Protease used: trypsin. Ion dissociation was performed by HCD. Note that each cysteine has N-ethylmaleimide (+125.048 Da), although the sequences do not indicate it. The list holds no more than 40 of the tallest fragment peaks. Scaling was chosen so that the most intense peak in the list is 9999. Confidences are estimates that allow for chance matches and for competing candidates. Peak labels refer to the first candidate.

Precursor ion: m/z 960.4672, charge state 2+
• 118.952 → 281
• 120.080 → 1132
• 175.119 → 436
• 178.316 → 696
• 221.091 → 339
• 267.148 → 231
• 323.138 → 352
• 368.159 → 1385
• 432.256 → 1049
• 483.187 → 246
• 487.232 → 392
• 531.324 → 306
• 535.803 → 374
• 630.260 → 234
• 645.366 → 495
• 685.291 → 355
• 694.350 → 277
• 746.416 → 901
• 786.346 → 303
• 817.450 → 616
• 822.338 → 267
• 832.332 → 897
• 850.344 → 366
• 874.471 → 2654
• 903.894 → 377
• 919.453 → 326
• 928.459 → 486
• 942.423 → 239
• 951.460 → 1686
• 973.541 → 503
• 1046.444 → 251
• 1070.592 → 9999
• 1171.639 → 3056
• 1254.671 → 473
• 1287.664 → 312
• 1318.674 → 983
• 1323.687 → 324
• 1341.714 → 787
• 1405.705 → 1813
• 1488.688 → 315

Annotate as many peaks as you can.
120.080 (F immonium); 175.119 (y1+); 221.091 (b2+); 368.159 (b3+); 432.256 (y4+); 483.187 (internal FSM(+15.99)T); 531.324 (y5+); 535.803 (y11++); 645.366 (y6+); 694.350 (y14-H2O++); 746.416 (y7+); 786.346 (b7-CH4SO+); 817.450 (y8+); 832.332 (b7-H2O+); 850.344 (b7+); 874.471 (y9+); 951.460 (precursor-H2O++); 973.541 (y10+); 1070.592 (y11+); 1171.639 (y12+); 1254.671 (y13-CH4SO+); 1318.674 (y13+); 1341.714 (y14-CH4SO+); 1405.705 (y14+); 1488.688 (b14+)

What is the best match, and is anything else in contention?
YGFFSM(+15.99)TPVGATNVGSIR
Est. probability: 0.99

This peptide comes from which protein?
Phosphatidylserine decarboxylase proenzyme 1, mitochondrial (PSD1, A0A061BR56, Rhodotorula toruloides), residues 464 to 481 (other genes whose proteins hold it: 1).